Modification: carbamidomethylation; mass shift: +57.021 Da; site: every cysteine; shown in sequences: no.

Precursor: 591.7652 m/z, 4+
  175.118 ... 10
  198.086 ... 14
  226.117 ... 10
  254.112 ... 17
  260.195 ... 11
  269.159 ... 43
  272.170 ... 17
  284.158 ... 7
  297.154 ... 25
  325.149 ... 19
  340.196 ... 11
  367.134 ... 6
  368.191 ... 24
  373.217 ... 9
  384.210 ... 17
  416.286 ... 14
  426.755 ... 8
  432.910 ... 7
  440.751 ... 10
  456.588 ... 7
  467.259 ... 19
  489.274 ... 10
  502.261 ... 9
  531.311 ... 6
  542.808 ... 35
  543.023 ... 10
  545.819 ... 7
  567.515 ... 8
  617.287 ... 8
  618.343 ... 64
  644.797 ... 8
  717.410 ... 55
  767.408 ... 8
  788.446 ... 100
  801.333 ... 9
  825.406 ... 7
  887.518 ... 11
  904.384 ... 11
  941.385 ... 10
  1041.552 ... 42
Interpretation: VRKPGGGDLPLHS[Phospho]AS[Phospho]DDETPR (prob. 99%)
Mods: phosphorylation on S13 and phosphorylation on S15
Molecular formula: C92H152N30O39P2
Calculated monoisotopic mass: 2363.0308 Da
Precursor error: +0.4 ppm
Explained intensity: 16%
Cleavages seen: 9 of 20
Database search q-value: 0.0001
Order not fixed by the main ion series: V1-D8, H12-D16
Peak assignments: 175.118 [y1], 272.170 [y2], 373.217 [y3], 502.261 [y4], 617.287 [y5], 767.408 [b8], 384.210 [b8++], 440.751 [b9++], 489.274 [b10++], 545.819 [b11++], 801.333 [y7-H3PO4]

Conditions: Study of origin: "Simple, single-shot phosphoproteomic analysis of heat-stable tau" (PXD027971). The study's record names Macaca mulatta and Rattus norvegicus. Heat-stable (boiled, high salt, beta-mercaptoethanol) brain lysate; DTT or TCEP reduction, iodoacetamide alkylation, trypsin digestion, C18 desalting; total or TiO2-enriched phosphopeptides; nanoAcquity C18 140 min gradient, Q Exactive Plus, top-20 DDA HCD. Enzyme used for proteolysis: trypsin.